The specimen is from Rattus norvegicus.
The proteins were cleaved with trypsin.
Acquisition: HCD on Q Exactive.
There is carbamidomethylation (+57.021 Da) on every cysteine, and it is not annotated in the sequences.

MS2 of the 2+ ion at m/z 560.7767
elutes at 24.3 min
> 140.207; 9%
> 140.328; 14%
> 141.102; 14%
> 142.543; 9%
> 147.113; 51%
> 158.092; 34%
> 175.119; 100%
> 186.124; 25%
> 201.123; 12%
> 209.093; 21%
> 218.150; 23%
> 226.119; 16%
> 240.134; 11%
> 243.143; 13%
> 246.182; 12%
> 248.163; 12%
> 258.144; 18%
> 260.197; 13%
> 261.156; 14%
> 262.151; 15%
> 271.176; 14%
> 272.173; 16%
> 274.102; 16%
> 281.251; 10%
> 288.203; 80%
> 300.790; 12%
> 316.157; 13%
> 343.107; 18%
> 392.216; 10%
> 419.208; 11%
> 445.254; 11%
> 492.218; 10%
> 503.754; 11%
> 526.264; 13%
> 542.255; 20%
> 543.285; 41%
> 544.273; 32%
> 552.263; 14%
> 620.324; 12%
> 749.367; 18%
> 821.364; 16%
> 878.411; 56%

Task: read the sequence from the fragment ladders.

The 2+ precursor ion, m/z 560.7767, has neutral mass 1119.539 Da.

y series | from C-terminus | start H2O + H+ (19.018):
y1 147.113: +128.095 = K
y2 218.150: +71.037 = A
y4 392.216: +174.066 = a mass that would fit S + S
y6 620.324: +228.108 = a gap that fits D + L/I, or E + V, or M + P (order open)
y7 749.367: +129.043 = E
y8 878.411: +129.044 = E
From the last y ion to the whole peptide (MH+): 242.14 = a gap that fits E + L/I, or K + N (order open)

Reading, N- to C-terminus: (242.14 Da)EE(228.108 Da)(174.066 Da)AK (unresolved stretches are given as masses).

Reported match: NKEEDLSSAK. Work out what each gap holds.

242.14: NK, 242.138 by calculation
228.108: DL, 228.111 by calculation
174.066: SS, 174.064 by calculation
Peptide mass: 1119.541 Da (calculated).

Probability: 0.99
Marked peaks: y1 at 147.11; y2-NH3 at 201.12; y2 at 218.15; b2-NH3 at 226.12; b2 at 243.14; y4 at 392.22; y9++ at 503.75; precursor-NH3++ at 552.26; y6 at 620.32; y7 at 749.37; y8 at 878.41